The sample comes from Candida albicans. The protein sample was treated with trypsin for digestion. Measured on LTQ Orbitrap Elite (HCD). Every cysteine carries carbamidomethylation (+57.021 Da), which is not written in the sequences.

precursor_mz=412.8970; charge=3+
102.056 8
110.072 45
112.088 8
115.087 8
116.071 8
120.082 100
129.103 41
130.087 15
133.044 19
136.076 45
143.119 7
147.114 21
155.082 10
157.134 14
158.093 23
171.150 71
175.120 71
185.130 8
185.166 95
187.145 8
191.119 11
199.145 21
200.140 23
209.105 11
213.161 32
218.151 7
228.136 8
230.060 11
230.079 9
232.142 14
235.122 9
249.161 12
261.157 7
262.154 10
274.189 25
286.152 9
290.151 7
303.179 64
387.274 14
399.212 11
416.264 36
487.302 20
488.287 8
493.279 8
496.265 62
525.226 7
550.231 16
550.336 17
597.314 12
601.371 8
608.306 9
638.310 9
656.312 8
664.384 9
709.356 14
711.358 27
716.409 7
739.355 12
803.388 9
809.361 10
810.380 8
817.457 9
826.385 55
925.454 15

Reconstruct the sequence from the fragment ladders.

Precursor m/z 412.8970 at 3+ works out to 1235.669 Da neutral mass.

Beginning at water plus a proton (19.018), read the y ions from the C-terminus:
y1 175.120: +156.102 = R
y2 262.154: +87.034 = S
y3 399.212: +137.058 = H
y4 496.265: +97.053 = P
y5 597.314: +101.049 = T
y6 711.358: +114.044 = N
y7 826.385: +115.027 = D
y8 925.454: +99.069 = V
Between the last y ion and the whole peptide (MH+): 311.22 = an open gap

Putting the steps together: <311.22>VDNTPHSR. This is not a full sequence.

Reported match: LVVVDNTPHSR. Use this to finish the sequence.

LVV weighs 311.221, for the gap of 311.22.
The peptide's calculated mass is 1235.662 Da.

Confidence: 99%
Assigned peaks: a2 (185.166), y1 (175.120), y4 (496.265), y7 (826.385), H immonium (110.072), b2 (213.161), y6 (711.358), y1-NH3 (158.093), y8 (925.454), y5 (597.314), y3 (399.212), y7-NH3 (809.361), y2 (262.154), R-NH3 immonium (112.088), y5-H2O^2 (290.151)